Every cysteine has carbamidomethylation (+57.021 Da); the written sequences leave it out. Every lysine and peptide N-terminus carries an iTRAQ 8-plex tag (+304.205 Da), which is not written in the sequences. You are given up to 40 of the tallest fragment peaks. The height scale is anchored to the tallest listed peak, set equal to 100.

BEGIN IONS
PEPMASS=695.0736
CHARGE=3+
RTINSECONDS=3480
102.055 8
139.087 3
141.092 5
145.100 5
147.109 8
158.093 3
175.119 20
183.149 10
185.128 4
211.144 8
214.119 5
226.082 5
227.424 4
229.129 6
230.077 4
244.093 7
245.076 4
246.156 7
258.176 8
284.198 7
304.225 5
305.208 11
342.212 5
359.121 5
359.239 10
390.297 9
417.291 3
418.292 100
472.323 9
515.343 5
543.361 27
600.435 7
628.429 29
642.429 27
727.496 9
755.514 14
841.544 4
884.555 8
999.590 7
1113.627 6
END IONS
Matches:
  LPIVNENDELVAIIAR, 99%
Modified residues: only the fixed ones | Chemical formula: C86[13C]7H159N24[15N]O28 | Monoisotopic mass: 2082.1992 Da | Precursor mass error: -0.1 ppm | Cleavages seen: 15 of 15 | Source protein: Inosine-5'-monophosphate dehydrogenase (IMPDH2, A0A8C2SJ22) | Protein positions: 209-224 | Residues the ladder does not order: none
Fragment ions: 175.119 (y1); 246.156 (y2); 359.239 (y3); 472.323 (y4); 543.361 (y5); 642.429 (y6); 755.514 (y7); 884.555 (y8); 999.590 (y9); 1113.627 (y10); 418.292 (b1); 515.343 (b2); 628.429 (b3); 727.496 (b4); 841.544 (b5); 158.093 (y1-NH3); 229.129 (y2-NH3); 342.212 (y3-NH3); 390.297 (a1); 600.435 (a3); 183.149 (int(PI-CO)); 185.128 (int(AI)); 211.144 (int(PI)); 214.119 (int(VN)); 226.082 (int(NE-H2O)); 230.077 (int(ND)); 244.093 (int(NE)); 245.076 (int(DE)); 284.198 (int(LVA)); 359.121 (int(END)); 102.055 (immonium E)

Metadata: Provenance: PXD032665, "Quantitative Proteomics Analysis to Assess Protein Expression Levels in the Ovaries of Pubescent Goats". This one is from Capra hircus. Sample details: strain: Anhui white goat; material: ovary; itraq mix: prepubertal and pubertal ovaries. Proteolytic enzyme: trypsin. For these measurements the instrument was Q Exactive HF.